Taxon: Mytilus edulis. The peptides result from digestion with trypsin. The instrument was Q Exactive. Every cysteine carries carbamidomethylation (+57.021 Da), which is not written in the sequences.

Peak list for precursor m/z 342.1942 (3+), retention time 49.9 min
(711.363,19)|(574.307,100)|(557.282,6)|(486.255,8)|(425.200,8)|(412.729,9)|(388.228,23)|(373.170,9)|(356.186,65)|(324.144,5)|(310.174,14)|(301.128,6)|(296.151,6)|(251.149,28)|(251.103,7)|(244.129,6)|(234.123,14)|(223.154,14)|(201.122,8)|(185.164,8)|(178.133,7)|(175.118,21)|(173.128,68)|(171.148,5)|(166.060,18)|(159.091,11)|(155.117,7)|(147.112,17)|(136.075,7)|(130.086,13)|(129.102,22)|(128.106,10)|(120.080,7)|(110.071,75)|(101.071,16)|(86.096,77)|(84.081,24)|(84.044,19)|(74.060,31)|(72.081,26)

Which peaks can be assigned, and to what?
- y(1), 175.12
- y(3), 388.23
- y(4), 574.31
- y(5), 711.36
- y(5)++, 356.19
- y(6)++, 412.73
- b(2), 201.12
- y(4)-NH3, 557.28
- a(1), 74.06
- a(2), 173.13
- internal LH-CO, 223.15
- internal LH, 251.15
- internal HW-CO, 296.15
- internal WN, 301.13
- internal HW, 324.14
- imm(V), 72.08
- imm(L/I), 86.10
- imm(H), 110.07
- imm(W), 159.09

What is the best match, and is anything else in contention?
TVLHWNVR
Confidence in the match: 99%
Not ruled out: none